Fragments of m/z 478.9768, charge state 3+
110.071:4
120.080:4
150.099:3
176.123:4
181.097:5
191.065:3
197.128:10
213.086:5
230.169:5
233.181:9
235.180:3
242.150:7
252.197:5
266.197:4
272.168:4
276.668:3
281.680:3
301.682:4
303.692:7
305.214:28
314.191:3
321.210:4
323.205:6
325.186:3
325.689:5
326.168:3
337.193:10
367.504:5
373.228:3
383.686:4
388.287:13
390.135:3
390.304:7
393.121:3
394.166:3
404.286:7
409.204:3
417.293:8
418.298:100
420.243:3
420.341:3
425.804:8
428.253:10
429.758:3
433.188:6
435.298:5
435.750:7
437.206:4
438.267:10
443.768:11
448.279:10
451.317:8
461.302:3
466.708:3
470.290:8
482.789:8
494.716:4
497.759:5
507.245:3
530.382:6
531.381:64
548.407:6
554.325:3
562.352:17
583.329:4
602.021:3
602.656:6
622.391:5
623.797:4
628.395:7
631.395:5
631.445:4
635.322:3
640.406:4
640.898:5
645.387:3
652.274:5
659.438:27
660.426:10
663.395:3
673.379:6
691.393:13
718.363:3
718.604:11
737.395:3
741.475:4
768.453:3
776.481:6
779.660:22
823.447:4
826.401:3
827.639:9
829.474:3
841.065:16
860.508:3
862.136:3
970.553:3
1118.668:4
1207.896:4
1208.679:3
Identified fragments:
ion	m/z
y1	451.32
y2	562.35
y2++	281.68
y3	663.40
y4	776.48
b1	418.30
b2	531.38
b3	659.44
y3-H2O	645.39
y5-H2O++	443.77
a1	390.30
a3	631.45
internal-LTE[-18.0106]	326.17
intact tag	305.21
Proposed peptides:
#1 [+304.2071]-LLQLTE[-18.0106]K[+304.2071] | 80%
#2 [+304.2071]-LLQLT[-18.0106]EK[+304.2071] | 10%
The fragments leave the site open.
Neutral mass: 1433.909 Da

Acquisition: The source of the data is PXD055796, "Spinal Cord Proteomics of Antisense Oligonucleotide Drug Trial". The material is from Homo sapiens. Sample details: run type: fraction series; material: spinal cord tissue; extract: high-pH reversed-phase peptide fraction; fraction: 23. Proteins were proteolysed with trypsin. The instrument in this experiment was Orbitrap Astral; ions were fragmented by HCD.